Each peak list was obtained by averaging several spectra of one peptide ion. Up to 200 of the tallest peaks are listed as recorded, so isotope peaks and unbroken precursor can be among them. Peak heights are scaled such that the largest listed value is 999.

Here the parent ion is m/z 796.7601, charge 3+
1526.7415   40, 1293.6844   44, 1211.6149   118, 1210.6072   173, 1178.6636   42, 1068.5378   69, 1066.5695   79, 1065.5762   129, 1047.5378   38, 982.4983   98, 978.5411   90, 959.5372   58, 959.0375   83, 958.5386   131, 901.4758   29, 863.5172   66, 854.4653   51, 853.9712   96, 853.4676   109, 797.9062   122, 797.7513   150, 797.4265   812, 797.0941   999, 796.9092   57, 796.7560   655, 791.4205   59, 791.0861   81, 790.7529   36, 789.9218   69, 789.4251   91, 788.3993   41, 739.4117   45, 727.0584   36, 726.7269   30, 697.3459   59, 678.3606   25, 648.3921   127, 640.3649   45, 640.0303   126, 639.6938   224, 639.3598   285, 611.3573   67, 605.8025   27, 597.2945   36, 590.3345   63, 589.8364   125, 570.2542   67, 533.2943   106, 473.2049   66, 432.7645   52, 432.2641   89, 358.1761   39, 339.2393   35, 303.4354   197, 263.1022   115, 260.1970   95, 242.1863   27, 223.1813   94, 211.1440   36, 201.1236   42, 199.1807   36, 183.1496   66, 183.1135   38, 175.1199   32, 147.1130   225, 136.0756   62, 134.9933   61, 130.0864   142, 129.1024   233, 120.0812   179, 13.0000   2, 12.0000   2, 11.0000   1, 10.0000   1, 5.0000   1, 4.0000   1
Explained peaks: 147.1130 [y1 +K], 260.1970 [y2 +L], 648.3921 [y6], 863.5172 [y8 +SK], 432.2641 [y8(2+)], 978.5411 [y9 +D], 1065.5762 [y10 +S], 533.2943 [y10(2+)], 1178.6636 [y11 +L], 589.8364 [y11(2+)], 1293.6844 [y12 +D], 789.4251 [y15(2+) +GNI], 853.4676 [y16(2+) +K], 958.5386 [y18(2+) +PL], 726.7269 [y20(3+) +FD], 358.1761 [b3 +Q[-17.0265]VF], 473.2049 [b4 +D], 570.2542 [b5 +P], 982.4983 [b9], 1210.6072 [b11 +ID], 605.8025 [b11(2+)], 129.1024 [y1-18], 130.0864 [y1-17], 242.1863 [y2-18], 597.2945 [b11-17(2+)], 697.3459 [b13-17(2+)], 183.1135 [a2], 790.7529 [precursor-18(3+)], 791.0861 [precursor-17(3+)], 796.7560 [precursor(3+)], 183.1496 [int(PL-28)], 201.1236 [int(LS)], 211.1440 [int(PL)], 263.1022 [int(FD)], 339.2393 [int(PLK)], 120.0812 [imm(F)], 432.7645 [y8(2+) M+1], 590.3345 [y11(2+) M+1], 727.0584 [y20(3+) M+1], 789.9218 [y15(2+) M+1], 791.4205 [precursor-17(3+) M+1], 797.0941 [precursor(3+) M+1], 797.4265 [precursor(3+) M+2], 797.7513 [precursor(3+) M+3], 853.9712 [y16(2+) M+1], 854.4653 [y16(2+) M+2], 959.0375 [y18(2+) M+1], 959.5372 [y18(2+) M+2], 1066.5695 [y10 M+1], 1211.6149 [b11 M+1]
Putative IDs: {"Q[-17.0265]VFDPLKGNIDLSDSKSSTLLK": 0.99}
Mods: cyclisation to pyroglutamate on Q1 | Elemental formula: C106H174N26O36 | Intensity explained: 79%

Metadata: The sample comes from Escherichia coli. The experiment used HCD for fragmentation.